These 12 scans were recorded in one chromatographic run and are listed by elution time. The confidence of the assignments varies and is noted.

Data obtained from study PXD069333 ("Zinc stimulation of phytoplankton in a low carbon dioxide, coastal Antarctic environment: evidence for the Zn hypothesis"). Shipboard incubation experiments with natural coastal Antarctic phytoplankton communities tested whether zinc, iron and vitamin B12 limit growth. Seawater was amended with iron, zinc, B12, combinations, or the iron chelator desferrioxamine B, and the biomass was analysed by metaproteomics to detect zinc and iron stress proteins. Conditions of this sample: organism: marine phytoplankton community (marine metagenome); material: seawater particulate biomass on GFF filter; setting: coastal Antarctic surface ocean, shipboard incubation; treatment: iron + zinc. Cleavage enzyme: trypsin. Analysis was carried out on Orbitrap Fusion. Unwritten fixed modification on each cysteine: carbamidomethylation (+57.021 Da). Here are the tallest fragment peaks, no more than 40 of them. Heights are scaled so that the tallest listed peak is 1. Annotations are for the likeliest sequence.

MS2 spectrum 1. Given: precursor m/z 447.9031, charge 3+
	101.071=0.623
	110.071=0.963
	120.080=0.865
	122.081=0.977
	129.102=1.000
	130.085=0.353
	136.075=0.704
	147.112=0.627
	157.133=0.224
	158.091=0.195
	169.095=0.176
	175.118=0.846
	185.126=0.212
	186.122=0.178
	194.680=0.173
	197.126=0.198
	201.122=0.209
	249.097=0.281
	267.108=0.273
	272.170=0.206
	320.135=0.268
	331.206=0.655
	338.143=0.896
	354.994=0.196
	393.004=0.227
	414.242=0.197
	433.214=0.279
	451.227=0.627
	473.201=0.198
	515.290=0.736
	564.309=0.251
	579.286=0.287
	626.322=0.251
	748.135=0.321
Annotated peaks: no assignments
Sequences that fit: no confident match

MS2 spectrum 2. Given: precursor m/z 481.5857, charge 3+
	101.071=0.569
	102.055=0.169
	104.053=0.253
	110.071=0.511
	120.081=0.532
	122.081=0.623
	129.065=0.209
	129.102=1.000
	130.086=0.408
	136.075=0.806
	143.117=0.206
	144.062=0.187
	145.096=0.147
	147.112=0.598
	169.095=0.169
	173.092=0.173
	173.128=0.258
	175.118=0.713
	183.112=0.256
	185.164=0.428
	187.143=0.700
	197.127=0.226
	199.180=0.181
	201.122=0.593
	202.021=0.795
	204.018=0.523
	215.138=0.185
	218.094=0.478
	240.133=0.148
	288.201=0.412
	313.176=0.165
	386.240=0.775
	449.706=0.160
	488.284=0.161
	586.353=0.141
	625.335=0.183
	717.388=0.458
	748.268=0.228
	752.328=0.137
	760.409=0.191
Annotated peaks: no assignments
Sequences that fit: unassigned

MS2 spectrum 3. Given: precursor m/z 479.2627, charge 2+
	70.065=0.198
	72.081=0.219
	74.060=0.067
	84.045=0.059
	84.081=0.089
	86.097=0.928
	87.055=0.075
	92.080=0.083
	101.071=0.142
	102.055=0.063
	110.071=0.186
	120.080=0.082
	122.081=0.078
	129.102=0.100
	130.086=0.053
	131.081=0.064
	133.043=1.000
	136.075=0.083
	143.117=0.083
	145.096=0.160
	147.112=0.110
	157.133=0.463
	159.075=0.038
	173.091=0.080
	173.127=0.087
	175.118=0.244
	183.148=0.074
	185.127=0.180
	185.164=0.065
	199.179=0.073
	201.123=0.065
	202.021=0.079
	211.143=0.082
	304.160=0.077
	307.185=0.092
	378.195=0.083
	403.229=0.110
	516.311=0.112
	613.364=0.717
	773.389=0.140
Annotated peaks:
- 175.118: y1
- 304.160: y2
- 403.229: y3
- 516.311: y4
- 613.364: y5
- 307.185: y5 2+
- 773.389: y6
- 185.127: b2
- 378.195: y6-H2O 2+
- 157.133: a2
- 183.148: int. PI-CO
- 211.143: int. PI
- 70.065: P immonium
- 72.081: V immonium
- 84.045: E-H2O immonium
- 86.097: L/I immonium
- 102.055: E immonium
- 133.043: C(cam) immonium
Sequences that fit:
* ALCPIVER (prob. 0.95)
Modified residues: only the fixed ones
Chemical formula: C41H72N12O12S
Calculated mass: 956.5113 Da
Intensity explained: 71%
Stretches of unproven order: A1-L2

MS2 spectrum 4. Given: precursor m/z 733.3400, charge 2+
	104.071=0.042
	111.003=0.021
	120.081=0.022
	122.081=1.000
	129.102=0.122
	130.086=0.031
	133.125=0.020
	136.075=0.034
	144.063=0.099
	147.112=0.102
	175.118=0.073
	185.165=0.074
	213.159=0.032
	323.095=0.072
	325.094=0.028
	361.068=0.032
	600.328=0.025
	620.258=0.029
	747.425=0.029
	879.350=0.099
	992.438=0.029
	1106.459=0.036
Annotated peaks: no assignments
Sequences that fit: unknown

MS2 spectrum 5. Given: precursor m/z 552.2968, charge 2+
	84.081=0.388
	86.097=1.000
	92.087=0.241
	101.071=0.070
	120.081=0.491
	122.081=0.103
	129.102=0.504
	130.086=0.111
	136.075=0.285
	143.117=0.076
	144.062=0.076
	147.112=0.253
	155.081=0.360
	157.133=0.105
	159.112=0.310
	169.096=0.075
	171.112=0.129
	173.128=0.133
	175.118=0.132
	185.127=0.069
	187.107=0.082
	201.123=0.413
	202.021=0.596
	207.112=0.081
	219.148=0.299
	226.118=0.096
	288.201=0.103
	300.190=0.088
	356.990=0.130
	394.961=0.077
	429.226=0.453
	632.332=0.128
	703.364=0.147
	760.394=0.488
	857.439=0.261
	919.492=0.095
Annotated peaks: no assignments
Sequences that fit: unidentified

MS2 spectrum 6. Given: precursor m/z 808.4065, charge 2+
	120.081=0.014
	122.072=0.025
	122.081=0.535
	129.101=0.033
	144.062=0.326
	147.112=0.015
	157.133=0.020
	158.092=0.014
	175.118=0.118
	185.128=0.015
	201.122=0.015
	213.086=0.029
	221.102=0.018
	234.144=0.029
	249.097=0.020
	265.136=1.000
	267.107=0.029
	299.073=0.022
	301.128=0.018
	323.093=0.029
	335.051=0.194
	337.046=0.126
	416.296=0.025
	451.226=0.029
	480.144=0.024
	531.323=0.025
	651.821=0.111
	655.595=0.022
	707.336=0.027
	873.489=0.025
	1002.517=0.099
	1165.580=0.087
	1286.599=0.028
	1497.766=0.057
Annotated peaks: no assignments
Sequences that fit: no confident match

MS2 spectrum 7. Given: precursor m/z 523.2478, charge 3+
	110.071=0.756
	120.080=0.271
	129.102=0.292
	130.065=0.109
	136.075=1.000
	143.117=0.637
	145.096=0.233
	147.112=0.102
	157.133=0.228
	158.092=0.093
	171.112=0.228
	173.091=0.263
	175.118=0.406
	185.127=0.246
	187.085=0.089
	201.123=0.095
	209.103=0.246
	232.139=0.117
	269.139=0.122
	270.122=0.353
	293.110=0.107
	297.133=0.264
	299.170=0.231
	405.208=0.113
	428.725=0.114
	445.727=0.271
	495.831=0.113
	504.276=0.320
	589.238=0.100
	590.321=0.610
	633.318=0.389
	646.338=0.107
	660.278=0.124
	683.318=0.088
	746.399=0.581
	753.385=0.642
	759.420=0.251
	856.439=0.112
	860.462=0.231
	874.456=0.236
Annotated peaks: no assignments
Sequences that fit: unassigned

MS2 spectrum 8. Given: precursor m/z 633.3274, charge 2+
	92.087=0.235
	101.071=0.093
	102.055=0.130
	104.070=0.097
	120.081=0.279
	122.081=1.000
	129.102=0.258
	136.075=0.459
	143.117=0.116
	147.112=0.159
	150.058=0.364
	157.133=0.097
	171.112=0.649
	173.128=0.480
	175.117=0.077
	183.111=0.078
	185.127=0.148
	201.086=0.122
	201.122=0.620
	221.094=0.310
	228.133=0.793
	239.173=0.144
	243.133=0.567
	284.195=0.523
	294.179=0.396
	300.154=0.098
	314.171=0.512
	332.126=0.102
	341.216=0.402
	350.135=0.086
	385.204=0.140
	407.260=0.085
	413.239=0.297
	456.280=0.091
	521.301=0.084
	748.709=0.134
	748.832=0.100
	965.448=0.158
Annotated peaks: no assignments
Sequences that fit: unassigned

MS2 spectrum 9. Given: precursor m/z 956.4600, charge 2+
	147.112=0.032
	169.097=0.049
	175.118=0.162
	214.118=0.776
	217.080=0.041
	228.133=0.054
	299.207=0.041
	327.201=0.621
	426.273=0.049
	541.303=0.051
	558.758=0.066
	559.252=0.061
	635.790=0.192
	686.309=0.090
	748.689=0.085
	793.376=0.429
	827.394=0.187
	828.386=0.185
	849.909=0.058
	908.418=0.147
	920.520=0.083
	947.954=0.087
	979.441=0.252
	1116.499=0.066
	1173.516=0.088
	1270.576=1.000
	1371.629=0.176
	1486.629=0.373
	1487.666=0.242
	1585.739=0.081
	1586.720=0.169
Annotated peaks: no assignments
Sequences that fit: no reliable match

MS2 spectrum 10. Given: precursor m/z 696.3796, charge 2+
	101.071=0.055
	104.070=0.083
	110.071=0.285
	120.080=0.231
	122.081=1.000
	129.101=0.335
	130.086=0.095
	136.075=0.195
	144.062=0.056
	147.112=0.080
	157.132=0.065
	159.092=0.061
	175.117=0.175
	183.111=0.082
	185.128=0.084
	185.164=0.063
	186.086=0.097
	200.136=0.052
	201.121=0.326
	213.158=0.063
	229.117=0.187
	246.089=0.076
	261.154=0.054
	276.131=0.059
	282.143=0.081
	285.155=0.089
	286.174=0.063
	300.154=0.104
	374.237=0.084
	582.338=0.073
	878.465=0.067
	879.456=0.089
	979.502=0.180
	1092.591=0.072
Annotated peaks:
- 147.112: y1
- 261.154: y2
- 374.237: y3
- 878.465: y8
- 979.502: y9
- 1092.591: y10
- 229.117: b2
- 300.154: b3
- 129.101: y1-H2O
- 130.086: y1-NH3
- 282.143: b3-H2O
- 201.121: a2
- 285.155: int. GLN
- 286.174: int. ALT
- 101.071: Q immonium
- 120.080: F immonium
Sequences that fit:
* EVALTATQFGLNK (prob. 0.98)
Modified residues: none
Chemical formula: C62H102N16O20
Calculated mass: 1390.7456 Da
Intensity explained: 44%
Stretches of unproven order: E1-V2, A6-G10

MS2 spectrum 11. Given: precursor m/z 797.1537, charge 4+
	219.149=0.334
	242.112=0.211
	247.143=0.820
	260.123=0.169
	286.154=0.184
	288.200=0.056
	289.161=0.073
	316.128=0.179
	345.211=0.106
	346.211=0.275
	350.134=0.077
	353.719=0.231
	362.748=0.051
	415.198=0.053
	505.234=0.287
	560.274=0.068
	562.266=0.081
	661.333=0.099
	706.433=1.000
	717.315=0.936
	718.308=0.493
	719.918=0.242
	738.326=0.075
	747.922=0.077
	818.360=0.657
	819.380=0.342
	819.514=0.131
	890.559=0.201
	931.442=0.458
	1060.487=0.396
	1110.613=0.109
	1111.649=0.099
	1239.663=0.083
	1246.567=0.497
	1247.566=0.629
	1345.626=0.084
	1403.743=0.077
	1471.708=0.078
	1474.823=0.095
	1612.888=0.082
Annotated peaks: no assignments
Sequences that fit: unidentified

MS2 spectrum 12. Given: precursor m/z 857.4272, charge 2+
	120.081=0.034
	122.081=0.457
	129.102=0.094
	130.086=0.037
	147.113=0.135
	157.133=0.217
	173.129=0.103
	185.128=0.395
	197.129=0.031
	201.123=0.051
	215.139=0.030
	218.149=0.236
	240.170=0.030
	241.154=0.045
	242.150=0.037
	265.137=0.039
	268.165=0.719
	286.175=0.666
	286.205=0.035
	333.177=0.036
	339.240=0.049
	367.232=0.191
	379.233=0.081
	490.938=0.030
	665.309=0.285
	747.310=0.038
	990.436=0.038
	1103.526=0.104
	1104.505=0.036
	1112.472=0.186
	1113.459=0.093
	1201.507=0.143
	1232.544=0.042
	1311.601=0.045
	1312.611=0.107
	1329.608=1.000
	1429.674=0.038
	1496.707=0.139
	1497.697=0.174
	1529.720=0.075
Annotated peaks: no assignments
Sequences that fit: no reliable match